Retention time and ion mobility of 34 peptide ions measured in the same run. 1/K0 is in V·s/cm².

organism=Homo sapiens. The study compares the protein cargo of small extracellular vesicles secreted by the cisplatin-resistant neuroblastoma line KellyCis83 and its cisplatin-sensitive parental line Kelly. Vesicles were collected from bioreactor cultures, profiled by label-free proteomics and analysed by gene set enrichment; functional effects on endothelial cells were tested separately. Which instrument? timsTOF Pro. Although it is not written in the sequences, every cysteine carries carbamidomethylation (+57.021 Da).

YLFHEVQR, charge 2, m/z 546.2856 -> 1/K0 0.884, RT 16.8 min
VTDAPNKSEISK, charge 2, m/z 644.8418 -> 1/K0 0.962, RT 9.5 min
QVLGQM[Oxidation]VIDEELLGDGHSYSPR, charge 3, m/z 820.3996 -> 1/K0 1.052, RT 38.9 min
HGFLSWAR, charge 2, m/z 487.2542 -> 1/K0 0.837, RT 25.7 min
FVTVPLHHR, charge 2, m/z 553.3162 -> 1/K0 0.907, RT 14.5 min
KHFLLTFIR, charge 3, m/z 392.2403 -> 1/K0 0.758, RT 29.0 min
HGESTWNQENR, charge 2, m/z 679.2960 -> 1/K0 0.935, RT 9.2 min
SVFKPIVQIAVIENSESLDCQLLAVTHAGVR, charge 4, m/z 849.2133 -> 1/K0 1.074, RT 54.3 min
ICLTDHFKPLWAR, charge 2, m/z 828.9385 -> 1/K0 1.110, RT 34.9 min
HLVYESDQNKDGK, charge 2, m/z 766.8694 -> 1/K0 1.030, RT 9.1 min
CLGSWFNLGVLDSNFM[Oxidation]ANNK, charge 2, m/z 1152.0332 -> 1/K0 1.243, RT 55.0 min
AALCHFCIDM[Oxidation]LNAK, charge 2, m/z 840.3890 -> 1/K0 1.095, RT 29.7 min
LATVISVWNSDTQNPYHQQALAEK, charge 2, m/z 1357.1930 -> 1/K0 1.384, RT 36.9 min
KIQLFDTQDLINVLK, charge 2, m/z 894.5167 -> 1/K0 1.150, RT 50.4 min
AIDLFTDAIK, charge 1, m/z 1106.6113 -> 1/K0 1.228, RT 40.4 min
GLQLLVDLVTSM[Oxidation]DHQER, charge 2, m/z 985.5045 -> 1/K0 1.198, RT 47.7 min
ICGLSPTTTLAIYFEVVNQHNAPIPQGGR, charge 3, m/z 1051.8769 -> 1/K0 1.134, RT 53.9 min
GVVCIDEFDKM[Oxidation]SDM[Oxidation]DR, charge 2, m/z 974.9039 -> 1/K0 1.108, RT 26.5 min
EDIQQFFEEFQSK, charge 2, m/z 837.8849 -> 1/K0 1.056, RT 50.1 min
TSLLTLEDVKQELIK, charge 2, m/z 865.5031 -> 1/K0 1.158, RT 43.0 min
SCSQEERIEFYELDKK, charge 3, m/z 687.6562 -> 1/K0 0.914, RT 23.5 min
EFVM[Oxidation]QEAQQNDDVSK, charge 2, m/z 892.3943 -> 1/K0 1.076, RT 16.5 min
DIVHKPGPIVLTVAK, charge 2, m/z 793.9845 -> 1/K0 1.085, RT 26.8 min
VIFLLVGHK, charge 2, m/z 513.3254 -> 1/K0 0.870, RT 33.0 min
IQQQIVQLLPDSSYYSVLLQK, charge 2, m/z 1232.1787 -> 1/K0 1.303, RT 53.2 min
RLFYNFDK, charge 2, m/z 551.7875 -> 1/K0 0.873, RT 23.7 min
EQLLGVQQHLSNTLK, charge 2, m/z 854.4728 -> 1/K0 1.104, RT 28.2 min
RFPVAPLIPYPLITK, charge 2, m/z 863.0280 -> 1/K0 1.132, RT 47.9 min
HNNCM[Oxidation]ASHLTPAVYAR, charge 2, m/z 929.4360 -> 1/K0 1.131, RT 13.4 min
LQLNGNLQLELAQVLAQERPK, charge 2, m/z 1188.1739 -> 1/K0 1.350, RT 49.5 min
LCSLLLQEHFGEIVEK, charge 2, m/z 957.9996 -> 1/K0 1.194, RT 39.8 min
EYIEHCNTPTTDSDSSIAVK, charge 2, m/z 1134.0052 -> 1/K0 1.198, RT 19.9 min
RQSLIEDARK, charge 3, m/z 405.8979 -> 1/K0 0.736, RT 9.5 min
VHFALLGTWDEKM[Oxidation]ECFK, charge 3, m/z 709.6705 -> 1/K0 0.911, RT 37.1 min